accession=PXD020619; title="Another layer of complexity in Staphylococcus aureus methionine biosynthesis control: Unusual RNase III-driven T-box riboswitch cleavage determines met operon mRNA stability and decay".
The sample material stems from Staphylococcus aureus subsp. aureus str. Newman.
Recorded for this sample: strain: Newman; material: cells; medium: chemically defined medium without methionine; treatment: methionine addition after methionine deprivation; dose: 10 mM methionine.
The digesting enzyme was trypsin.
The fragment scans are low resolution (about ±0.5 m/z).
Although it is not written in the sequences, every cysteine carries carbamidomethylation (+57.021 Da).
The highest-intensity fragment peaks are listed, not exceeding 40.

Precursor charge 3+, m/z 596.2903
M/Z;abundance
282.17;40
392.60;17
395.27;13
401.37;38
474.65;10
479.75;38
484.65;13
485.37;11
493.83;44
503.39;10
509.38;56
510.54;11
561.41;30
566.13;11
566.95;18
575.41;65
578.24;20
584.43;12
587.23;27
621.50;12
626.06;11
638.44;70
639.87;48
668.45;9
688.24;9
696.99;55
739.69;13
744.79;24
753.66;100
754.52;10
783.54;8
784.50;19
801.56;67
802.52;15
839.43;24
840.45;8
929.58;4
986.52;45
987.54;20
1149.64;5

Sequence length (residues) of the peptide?
Length: 16 residues.

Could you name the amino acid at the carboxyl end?
R = arginine.

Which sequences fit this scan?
{"AMNHITGGGFYENIPR[Label:13C(6)15N(4)]": 0.99}

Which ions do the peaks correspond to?
y2+ = 282.17, y3+ = 395.27, y6++ = 401.37, b10++ = 493.83, y8++ = 503.39, y4+ = 509.38, y4+ isotope = 510.54, b11++ = 575.41, y5+ = 638.44, b12++ = 639.87, b6+ = 668.45, b13++ = 696.99, b14++ = 753.66, y6-H2O+ = 783.54, y6+ = 801.56, y6+ isotope = 802.52, b9+ = 839.43, b9+ isotope = 840.45, b10+ = 986.52, b10+ isotope = 987.54, b11+ = 1149.64